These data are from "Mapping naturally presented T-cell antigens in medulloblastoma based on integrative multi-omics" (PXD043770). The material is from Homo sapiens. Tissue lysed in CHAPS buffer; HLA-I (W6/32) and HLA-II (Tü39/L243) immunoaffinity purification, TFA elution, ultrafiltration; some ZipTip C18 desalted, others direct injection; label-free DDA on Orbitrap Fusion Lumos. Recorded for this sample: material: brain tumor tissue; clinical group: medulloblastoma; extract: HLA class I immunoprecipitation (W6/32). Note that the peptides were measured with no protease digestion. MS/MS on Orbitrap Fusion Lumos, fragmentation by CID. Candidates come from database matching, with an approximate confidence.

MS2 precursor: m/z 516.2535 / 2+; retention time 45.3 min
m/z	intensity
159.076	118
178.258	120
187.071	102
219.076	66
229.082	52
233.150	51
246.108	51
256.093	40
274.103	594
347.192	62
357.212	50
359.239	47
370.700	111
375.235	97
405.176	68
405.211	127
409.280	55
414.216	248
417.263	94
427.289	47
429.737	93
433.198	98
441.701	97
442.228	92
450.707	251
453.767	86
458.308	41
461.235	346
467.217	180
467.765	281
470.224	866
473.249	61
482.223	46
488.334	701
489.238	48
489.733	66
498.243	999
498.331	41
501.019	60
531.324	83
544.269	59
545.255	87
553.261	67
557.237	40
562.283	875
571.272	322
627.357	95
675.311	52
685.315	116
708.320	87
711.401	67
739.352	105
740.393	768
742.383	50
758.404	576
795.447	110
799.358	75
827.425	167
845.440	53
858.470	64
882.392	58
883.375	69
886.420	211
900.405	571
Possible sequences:
1. DASPVTNNTI, very strong
Modifications: none; Formula: C42H70N12O18; Calculated mass: 1030.4931 Da; Precursor mass error: -0.6 ppm; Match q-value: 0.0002; Protein: Transcription intermediary factor 1-alpha (TRIM24, O15164); Position in protein: 395-404; Precursor neutral mass: 1030.492 Da
Fragment ions: 159.076 is a2, 187.071 is b2, 233.150 is y2, 246.108 is a3, 256.093 is b3-H2O, 274.103 is b3, 347.192 is y3, 442.228 is a5, 461.235 is y4, 470.224 is b5, 544.269 is y5-H2O, 545.255 is y5-NH3, 553.261 is b6-H2O, 562.283 is y5, 571.272 is b6, 685.315 is b7, 740.393 is y7-H2O, 758.404 is y7, 799.358 is b8, 827.425 is y8-H2O, 845.440 is y8, 882.392 is b9-H2O, 883.375 is b9-NH3, 900.405 is b9